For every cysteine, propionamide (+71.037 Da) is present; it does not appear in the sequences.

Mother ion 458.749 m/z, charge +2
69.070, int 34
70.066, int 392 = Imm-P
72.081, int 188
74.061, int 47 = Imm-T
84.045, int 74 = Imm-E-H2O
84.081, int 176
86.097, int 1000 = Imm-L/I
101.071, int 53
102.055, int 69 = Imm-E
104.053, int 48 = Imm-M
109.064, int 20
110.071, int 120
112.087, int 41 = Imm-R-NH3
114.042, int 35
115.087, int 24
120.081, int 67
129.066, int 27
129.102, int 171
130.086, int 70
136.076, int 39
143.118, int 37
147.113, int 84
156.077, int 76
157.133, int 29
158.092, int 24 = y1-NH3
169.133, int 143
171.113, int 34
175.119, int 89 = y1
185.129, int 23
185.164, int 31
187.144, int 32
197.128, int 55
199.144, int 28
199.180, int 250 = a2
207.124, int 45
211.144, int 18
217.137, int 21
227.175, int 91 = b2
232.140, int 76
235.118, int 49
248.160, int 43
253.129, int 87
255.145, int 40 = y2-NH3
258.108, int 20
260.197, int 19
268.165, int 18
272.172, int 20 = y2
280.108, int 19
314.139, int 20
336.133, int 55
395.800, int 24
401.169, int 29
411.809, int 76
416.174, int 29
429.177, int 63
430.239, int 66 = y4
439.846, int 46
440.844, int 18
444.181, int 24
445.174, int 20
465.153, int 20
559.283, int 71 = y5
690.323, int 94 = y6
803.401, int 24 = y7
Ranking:
#1 ILMEGTPR (99%)
Molecular formula: C39H69N11O12S | Explained intensity: 50% | Bonds covered: 6 of 7 | Source protein: Probable proton-coupled zinc antiporter SLC30A3 (SLC30A3, Q99726) | Measured neutral mass: 915.483 Da | Order not fixed by the main ion series: G5-T6

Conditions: This sample is of Homo sapiens origin. Sample conditions: material: brain tissue, Brodmann area 39; extract: sarkosyl-insoluble fraction; clinical group: corticobasal degeneration. Cleavage enzyme: trypsin. Tandem mass spectra were obtained on Q Exactive HF by means of HCD fragmentation.